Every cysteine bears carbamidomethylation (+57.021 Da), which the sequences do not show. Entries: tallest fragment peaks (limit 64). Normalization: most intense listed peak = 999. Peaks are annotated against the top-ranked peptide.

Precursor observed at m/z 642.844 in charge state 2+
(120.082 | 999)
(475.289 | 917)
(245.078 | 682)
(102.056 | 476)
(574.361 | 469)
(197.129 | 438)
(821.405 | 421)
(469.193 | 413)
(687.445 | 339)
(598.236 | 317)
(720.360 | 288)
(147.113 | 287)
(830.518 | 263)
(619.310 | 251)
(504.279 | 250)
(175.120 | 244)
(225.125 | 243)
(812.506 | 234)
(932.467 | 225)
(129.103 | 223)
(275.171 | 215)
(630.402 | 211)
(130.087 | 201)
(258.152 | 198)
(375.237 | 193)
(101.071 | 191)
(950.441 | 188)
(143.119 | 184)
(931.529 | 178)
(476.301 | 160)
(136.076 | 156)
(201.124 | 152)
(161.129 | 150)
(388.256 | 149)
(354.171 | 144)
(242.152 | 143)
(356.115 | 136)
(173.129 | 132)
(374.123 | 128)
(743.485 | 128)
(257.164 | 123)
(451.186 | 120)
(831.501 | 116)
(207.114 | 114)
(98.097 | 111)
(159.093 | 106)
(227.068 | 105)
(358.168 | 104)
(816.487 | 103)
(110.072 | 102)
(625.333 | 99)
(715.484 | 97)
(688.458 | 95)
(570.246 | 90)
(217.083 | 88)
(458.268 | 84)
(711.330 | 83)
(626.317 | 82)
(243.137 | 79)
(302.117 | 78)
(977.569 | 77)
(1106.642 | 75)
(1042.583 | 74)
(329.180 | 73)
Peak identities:
y_1 +K 147.113
y_2 +Q 275.171
y_3 +L 388.256
y_4 +S 475.289
y_5 +V 574.361
y_6 +L 687.445
y_7 +E 816.487
b_2 +[Gln->pyro-Glu]-QL 225.125
b_3 +E 354.171
b_4 +D 469.193
b_5 +E 598.236
b_6 +L 711.330
y_1-18 129.103
y_1-17 130.087
y_2-18 257.164
y_4-17 458.268
b_2-18 207.114
b_4-18 451.186
a_2 197.129
a_5 570.246
internal EDE 374.123
imm. Q 101.071
imm. E 102.056
Top hit: [Gln->pyro-Glu]-QLEDELVSLQK (confidence 0.99)
PTMs: cyclisation to pyroglutamate on the N-terminus
Calculated monoisotopic mass: 1283.6609 Da
Intensity explained: 43%
Cleavages seen: 9 of 10
Species: Homo sapiens
Observed mass: 1283.673 Da
Order not shown by the fragments: Q1-L2

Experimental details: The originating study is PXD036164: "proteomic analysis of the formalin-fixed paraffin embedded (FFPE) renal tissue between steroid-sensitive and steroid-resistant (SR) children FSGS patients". The sample was sourced from Homo sapiens. Sample conditions: material: kidney biopsy, formalin-fixed paraffin-embedded; clinical group: focal segmental glomerulosclerosis (children). The digesting enzyme was trypsin. Mass spectrometer Q Exactive HF, fragmentation HCD.